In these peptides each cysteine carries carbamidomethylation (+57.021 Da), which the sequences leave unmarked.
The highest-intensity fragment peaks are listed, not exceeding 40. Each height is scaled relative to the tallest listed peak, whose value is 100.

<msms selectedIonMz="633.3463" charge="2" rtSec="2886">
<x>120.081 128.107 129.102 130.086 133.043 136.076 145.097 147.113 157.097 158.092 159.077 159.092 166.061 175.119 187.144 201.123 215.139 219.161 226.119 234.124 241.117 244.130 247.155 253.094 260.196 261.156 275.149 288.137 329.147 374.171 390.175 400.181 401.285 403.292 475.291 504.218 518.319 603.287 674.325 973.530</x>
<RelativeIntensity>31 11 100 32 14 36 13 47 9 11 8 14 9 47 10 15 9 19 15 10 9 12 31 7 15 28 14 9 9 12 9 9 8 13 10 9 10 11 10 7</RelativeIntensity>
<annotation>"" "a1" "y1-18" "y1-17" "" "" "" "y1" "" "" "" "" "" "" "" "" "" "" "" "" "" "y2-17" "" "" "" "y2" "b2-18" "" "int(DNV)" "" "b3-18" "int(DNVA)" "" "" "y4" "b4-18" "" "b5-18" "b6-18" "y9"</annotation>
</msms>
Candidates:
- (ac)-LHDNVAVTLNK - 40%

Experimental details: The specimen is from Treponema denticola ATCC 35405. Conditions of this sample: strain: ATCC 35405. Peptides were produced with trypsin as the protease. The spectra were recorded on Q Exactive.